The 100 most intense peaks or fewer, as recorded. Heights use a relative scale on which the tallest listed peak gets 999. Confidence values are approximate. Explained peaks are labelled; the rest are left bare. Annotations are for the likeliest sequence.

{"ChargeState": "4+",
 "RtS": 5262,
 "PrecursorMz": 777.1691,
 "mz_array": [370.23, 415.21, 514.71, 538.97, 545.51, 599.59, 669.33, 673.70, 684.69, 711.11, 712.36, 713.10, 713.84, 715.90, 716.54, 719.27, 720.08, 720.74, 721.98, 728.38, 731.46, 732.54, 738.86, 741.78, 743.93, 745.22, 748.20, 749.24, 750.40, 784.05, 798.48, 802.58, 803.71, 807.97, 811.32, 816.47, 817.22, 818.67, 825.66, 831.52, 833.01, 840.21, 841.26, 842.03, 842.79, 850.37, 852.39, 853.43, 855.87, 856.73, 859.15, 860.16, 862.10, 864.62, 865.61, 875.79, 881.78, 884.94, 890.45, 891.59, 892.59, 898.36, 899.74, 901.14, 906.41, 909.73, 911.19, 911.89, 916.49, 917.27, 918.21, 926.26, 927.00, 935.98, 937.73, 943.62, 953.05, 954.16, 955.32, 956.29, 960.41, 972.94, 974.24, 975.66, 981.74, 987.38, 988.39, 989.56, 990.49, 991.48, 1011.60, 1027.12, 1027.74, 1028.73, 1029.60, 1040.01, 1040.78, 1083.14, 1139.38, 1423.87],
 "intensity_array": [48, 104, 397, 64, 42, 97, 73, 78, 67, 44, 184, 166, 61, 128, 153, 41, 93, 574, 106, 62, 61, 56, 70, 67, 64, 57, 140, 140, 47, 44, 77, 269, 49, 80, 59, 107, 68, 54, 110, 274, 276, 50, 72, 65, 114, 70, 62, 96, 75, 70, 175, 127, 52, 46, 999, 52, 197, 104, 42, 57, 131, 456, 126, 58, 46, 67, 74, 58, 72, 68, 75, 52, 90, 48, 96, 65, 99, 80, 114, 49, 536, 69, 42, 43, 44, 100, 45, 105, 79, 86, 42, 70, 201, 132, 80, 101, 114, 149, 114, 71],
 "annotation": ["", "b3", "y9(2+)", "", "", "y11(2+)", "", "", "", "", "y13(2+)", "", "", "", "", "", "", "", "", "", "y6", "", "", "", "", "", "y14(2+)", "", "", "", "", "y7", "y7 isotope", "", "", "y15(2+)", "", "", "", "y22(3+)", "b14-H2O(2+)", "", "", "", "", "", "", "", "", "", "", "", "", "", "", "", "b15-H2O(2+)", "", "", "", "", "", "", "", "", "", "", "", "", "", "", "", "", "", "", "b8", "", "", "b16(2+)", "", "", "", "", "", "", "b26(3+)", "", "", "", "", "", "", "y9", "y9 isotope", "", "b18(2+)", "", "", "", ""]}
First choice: DIWVTSKLWC[Carbamidomethyl]NAHAPEAVPKALEKTLK
Conf.: almost certain, 99%
Modified residues: carbamidomethylation on C10
Chemical formula: C142H225N37O39S
Theoretical neutral mass: 3104.6481 Da
Error: -0.3 ppm
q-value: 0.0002
Species: Schizosaccharomyces pombe
Order not fixed by the main ion series: D1-W3, V4-T5, S6-L8, W9-A12, P15-E16, A17-V18, P19-K20, L22-L26

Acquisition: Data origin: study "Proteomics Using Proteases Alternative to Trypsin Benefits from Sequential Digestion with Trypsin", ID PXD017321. Species: Schizosaccharomyces pombe OY26. Recorded for this sample: strain: oy26; material: whole cell lysate; extract: in-gel digest with AspN. Protease used: Asp-N. Instrument = LTQ Orbitrap Elite; fragmentation = CID. Fragment tolerance: 0.5 m/z.